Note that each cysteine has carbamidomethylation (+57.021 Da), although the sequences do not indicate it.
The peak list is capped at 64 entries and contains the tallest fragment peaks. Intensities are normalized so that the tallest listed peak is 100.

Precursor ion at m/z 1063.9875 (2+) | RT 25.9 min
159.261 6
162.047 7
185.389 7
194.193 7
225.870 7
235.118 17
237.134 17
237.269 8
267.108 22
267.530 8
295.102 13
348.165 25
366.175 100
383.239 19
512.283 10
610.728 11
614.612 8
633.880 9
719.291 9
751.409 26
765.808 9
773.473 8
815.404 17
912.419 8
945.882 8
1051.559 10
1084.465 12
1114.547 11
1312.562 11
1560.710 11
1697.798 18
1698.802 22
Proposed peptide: VEHPDNSYAALDGM(ox)VEHVK - high
PTMs: oxidation on M14; Monoisotopic mass: 2125.9739 Da; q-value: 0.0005; Organism: Flavobacterium johnsoniae; Neutral mass: 2125.960 Da
Interpreted peaks:
159.261 6 ?
162.047 7 ?
185.389 7 ?
194.193 7 ?
225.870 7 ?
235.118 17 internal-HP
237.134 17 internal-HV
237.269 8 ?
267.108 22 internal-EH
267.530 8 ?
295.102 13 ?
348.165 25 b3-18
366.175 100 b3
383.239 19 y3
512.283 10 y4
610.728 11 ?
614.612 8 ?
633.880 9 ?
719.291 9 ?
751.409 26 y7-64
765.808 9 ?
773.473 8 ?
815.404 17 y7
912.419 8 y8-18
945.882 8 ?
1051.559 10 ?
1084.465 12 b10
1114.547 11 y10
1312.562 11 ?
1560.710 11 ?
1697.798 18 y16-64
1698.802 22 y16-64 isotope

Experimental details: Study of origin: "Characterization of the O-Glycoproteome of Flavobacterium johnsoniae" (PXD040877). Sample source (organism): Flavobacterium johnsoniae UW101. Sample details: strain: UW101; material: soluble fraction; extract: SDS-PAGE gel bands, trypsin digest. The protein sample was treated with trypsin for digestion. Acquisition was done on Orbitrap Fusion Lumos.